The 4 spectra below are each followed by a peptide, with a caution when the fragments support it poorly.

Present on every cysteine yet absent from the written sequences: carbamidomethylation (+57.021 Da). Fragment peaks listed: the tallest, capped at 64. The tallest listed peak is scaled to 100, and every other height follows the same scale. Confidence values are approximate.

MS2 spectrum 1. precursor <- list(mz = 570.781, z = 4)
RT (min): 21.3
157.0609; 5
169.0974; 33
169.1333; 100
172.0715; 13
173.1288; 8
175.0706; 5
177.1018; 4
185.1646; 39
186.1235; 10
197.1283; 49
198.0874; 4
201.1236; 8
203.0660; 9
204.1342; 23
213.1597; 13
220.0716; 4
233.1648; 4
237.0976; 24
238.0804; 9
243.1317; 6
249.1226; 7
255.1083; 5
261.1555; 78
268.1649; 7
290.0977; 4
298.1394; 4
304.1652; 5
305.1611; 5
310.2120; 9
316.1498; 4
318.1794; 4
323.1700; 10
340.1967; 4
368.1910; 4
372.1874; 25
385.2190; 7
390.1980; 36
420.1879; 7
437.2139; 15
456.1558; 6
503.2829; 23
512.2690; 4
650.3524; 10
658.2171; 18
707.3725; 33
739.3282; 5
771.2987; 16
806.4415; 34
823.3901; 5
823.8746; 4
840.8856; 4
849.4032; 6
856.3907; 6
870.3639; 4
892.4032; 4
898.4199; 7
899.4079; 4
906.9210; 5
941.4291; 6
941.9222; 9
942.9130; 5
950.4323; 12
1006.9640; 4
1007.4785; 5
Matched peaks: 204.1342 y2 +GK; 261.1555 y3 +G; 390.1980 y4 +E; 503.2829 y5 +L; 650.3524 y6 +F; 707.3725 y7 +G; 806.4415 y8 +V; 186.1235 y2-18; 372.1874 y4-18; 304.1652 int VGF; 318.1794 int GFL
Ranking:
1. ASYPGKITNSM[Oxidation]FCVGFLEGGK as its M+1 isotope 0.85
Mods: oxidation on M11
Chemical formula: C101H155N25O31S2
Observed mass: 2279.095 Da (M+1 peak)

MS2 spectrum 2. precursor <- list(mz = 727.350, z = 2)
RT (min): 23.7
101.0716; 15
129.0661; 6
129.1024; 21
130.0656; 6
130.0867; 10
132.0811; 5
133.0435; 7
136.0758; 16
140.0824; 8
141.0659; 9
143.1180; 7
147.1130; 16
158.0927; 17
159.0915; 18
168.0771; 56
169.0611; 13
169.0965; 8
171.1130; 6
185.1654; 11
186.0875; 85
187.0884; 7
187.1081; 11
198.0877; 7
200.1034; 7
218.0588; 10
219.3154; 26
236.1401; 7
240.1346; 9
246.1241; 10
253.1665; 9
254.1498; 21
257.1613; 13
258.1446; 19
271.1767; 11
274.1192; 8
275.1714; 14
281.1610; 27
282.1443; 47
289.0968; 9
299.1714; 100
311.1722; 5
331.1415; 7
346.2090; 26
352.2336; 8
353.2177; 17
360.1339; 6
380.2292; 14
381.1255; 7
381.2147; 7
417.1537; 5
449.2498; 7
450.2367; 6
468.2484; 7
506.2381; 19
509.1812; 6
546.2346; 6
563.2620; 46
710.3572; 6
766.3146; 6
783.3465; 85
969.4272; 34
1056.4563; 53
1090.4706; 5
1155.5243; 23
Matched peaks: 147.1130 y1 +K; 275.1714 y2 +Q; 346.2090 y3 +A; 506.2381 y4 +C; 563.2620 y5 +G; 783.3465 y7 +GY; 969.4272 y8 +W; 1056.4563 y9 +S; 1155.5243 y10 +V; 186.0875 b2 +QG; 299.1714 b3 +I; 129.1024 y1-18; 130.0867 y1-17; 257.1613 y2-18; 258.1446 y2-17; 546.2346 y5-17; 766.3146 y7-17; 168.0771 b2-18; 169.0611 b2-17; 281.1610 b3-18; 282.1443 b3-17; 380.2292 b4-18; 381.2147 b4-17; 468.2484 b5-17; 710.3572 b7-18; 1090.4706 b10-18; 101.0716 a1; 158.0927 a2; 271.1767 a3; 143.1180 int GI-28; 169.0965 int VS-18; 171.1130 int GI; 187.1081 int VS; 200.1034 int AQ; 218.0588 int GC; 246.1241 int SW-28; 274.1192 int SW; 289.0968 int GCA; 331.1415 int SWG; 360.1339 int CAQ; 381.1255 int YGC; 417.1537 int GCAQ; 133.0435 imm. C(cam); 136.0758 imm. Y; 159.0915 imm. W; 187.0884 b2 13C
Ranking:
1. QGIVSWGYGCAQK 0.99
Mods: only the fixed ones
Chemical formula: C64H96N18O19S
Observed mass: 1452.685 Da
Termini: one end was not made by the enzyme

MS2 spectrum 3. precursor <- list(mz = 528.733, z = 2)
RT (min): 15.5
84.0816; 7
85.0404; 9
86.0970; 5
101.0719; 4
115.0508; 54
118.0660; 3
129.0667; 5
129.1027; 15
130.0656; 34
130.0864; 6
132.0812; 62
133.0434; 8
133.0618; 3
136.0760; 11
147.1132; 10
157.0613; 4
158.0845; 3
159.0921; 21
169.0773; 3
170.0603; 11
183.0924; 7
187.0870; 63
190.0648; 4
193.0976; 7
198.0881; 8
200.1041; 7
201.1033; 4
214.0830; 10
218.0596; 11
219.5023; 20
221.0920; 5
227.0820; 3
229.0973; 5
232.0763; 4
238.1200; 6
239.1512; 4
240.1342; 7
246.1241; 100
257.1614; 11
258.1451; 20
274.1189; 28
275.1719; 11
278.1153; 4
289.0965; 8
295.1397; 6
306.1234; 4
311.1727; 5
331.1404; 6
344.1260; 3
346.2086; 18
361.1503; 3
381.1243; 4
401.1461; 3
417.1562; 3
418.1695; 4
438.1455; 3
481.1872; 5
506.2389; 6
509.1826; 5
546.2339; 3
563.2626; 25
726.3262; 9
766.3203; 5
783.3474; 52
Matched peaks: 147.1132 y1 +K; 275.1719 y2 +Q; 346.2086 y3 +A; 506.2389 y4 +C; 563.2626 y5 +G; 726.3262 y6 +Y; 783.3474 y7 +G; 274.1189 b2 +SW; 331.1404 b3 +G; 129.1027 y1-18; 130.0864 y1-17; 257.1614 y2-18; 258.1451 y2-17; 546.2339 y5-17; 766.3203 y7-17; 246.1241 a2; 190.0648 int GC-28; 193.0976 int GY-28; 200.1041 int AQ; 218.0596 int GC; 221.0920 int GY; 232.0763 int CA; 278.1153 int GYG; 289.0965 int GCA; 381.1243 int YGC; 417.1562 int GCAQ; 438.1455 int GYGC; 84.0816 imm. K-17; 101.0719 imm. Q; 133.0434 imm. C(cam); 136.0760 imm. Y; 159.0921 imm. W
Ranking:
1. SWGYGCAQK 0.99
Mods: only the fixed ones
Chemical formula: C46H65N13O14S
Observed mass: 1055.451 Da
Termini: one end was not made by the enzyme

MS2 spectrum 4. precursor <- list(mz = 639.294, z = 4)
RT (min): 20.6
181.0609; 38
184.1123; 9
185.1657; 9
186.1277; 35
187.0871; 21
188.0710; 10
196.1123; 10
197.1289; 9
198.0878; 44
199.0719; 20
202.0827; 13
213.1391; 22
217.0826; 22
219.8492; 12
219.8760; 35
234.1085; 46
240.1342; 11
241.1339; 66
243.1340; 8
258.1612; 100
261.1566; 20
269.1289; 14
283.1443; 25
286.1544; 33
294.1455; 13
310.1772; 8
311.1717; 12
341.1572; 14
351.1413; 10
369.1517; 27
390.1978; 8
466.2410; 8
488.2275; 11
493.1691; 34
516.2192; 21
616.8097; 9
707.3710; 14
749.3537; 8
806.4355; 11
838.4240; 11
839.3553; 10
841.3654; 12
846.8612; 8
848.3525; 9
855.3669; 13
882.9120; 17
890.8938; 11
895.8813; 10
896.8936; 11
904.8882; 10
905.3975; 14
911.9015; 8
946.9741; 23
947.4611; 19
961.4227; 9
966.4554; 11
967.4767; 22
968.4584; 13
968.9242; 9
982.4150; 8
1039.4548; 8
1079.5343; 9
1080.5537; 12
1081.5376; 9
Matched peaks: 261.1566 y3 +GGK; 390.1978 y4 +E; 707.3710 y7 +GFL; 806.4355 y8 +V; 966.4554 y9 +C; 187.0871 y4-17^2
Ranking:
1. CEASYPGKITSN[Deamidated]MFCVGFLEGGK as its M+1 isotope 0.55
2. CEASYPGKITSNMFCVGFLEGGK as its M+2 isotope 0.05
Observed mass: 2553.147 Da (M+1 peak)

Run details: Digestion enzyme: trypsin. MS2 spectra: HCD, acquired on Q Exactive HF.